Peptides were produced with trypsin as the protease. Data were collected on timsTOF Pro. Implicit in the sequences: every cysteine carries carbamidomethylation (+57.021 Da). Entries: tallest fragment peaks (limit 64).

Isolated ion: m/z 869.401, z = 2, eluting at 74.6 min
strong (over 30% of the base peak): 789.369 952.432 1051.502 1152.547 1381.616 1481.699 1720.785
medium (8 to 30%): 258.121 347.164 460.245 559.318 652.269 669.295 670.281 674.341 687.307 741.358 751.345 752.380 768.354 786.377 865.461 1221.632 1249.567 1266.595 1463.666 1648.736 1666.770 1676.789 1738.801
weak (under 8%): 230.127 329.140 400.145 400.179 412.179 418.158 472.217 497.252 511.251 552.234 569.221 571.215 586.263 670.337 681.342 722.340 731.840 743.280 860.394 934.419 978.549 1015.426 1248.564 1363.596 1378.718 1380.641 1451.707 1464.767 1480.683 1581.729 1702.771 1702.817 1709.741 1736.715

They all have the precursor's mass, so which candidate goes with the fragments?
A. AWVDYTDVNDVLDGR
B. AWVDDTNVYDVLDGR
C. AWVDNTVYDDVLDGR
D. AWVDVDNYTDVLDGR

C fits best.

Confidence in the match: high
Annotation: 347.164 = y3+ | 460.245 = y4+ | 559.318 = y5+ | 674.341 = y6+ | 789.369 = y7+ | 952.432 = y8+ | 1051.502 = y9+ | 1152.547 = y10+ | 1266.595 = y11+ | 1381.616 = y12+ | 1480.683 = y13+ | 1666.770 = y14+ | 258.121 = b2+ | 472.217 = b4+ | 586.263 = b5+ | 687.307 = b6+ | 786.377 = b7+ | 934.419 = y8-H2O+ | 1249.567 = y11-NH3+ | 1363.596 = y12-H2O+ | 1463.666 = y13-NH3+ | 731.840 = y13-H2O++ | 669.295 = b6-H2O+ | 670.281 = b6-NH3+ | 230.127 = a2+ | 860.394 = precursor-H2O++
Looks chimeric with: DGTSGVNEIIAEEYLK [z=2] - 681.342 = y5+ | 752.380 = y6+ | 865.461 = y7+ | 978.549 = y8+ | 1221.632 = y10+